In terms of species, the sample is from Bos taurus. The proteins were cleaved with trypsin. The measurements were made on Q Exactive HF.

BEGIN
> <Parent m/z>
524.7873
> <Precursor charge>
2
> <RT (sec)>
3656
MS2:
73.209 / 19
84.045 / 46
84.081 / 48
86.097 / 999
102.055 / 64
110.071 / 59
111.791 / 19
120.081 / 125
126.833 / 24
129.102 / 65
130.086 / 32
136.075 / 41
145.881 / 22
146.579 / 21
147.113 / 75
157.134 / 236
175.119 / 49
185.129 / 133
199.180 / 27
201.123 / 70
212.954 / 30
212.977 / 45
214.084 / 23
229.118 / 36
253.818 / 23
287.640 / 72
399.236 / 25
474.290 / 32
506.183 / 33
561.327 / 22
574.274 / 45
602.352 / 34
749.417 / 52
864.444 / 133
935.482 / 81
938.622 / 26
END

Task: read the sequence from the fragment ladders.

With m/z 524.7873 and charge 2+, the precursor has a neutral mass of 1047.560 Da.

y series | from C-terminus | start H2O + H+ (19.018):
y1 147.113: +128.095 = K
y? 474.290: +327.177 = unidentified residues
y? 602.352: +128.062 = Q
y? 749.417: +147.065 = F
y? 864.444: +115.027 = D
y? 935.482: +71.038 = A
Whole peptide (MH+) minus the last y ion: 113.09 = L/I

Together the steps give LADFQ[327.177]K, with each open stretch written as its mass. L = Leu or Ile.

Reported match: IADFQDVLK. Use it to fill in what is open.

327.177 = DVL (calculated 327.179)
Whole peptide: calculated 1047.560 Da, measured 1047.560.

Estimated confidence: 0.99
Ions assigned:
m/z 84.045: Imm-Q-NH3
m/z 84.081: Imm-K-NH3
m/z 86.097: Imm-L/I
m/z 120.081: Imm-F
m/z 129.102: y1-H2O
m/z 130.086: y1-NH3
m/z 147.113: y1
m/z 157.134: a2
m/z 185.129: b2
m/z 474.290: y4
m/z 602.352: y5
m/z 749.417: y6
m/z 864.444: y7
m/z 935.482: y8